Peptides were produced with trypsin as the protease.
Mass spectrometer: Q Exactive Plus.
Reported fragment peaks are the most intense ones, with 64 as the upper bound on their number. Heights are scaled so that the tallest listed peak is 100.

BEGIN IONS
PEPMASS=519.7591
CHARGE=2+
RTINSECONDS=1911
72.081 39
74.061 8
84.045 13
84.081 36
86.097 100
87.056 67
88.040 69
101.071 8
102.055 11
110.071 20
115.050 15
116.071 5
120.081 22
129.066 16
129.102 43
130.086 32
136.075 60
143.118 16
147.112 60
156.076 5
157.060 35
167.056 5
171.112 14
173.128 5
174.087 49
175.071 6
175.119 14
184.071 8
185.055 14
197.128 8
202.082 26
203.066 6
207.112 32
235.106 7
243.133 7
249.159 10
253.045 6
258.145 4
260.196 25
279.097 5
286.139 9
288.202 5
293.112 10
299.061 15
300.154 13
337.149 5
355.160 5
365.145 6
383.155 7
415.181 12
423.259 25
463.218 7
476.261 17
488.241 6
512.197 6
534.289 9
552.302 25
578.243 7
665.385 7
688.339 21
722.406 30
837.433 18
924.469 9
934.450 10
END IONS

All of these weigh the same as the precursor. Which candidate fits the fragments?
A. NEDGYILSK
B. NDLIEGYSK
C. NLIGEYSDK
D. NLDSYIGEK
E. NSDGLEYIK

(E)
Count of matched b and y ions: 2 for A, 2 for B, 2 for C, 2 for D and 9 for E.

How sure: 0.99
Fragment ions:
86.097  immonium L/I
88.040  immonium D
87.056  a_1
147.112  y_1
136.075  immonium Y
174.087  a_2
129.102  y_1-H2O
84.081  immonium K-NH3
130.086  y_1-NH3
722.406  y_6
202.082  b_2
552.302  y_4
423.259  y_3
260.196  y_2
837.433  y_7
143.118  internal GL-CO
185.055  b_2-NH3
171.112  internal GL
300.154  internal GLE
84.045  immonium E-H2O
415.181  internal DGLE
102.055  immonium E
293.112  internal EY
286.139  internal DGL
534.289  y_4-H2O
924.469  y_8
184.071  b_2-H2O
243.133  internal LE
463.218  internal GLEY
665.385  y_5
175.071  internal SD-CO
203.066  internal SD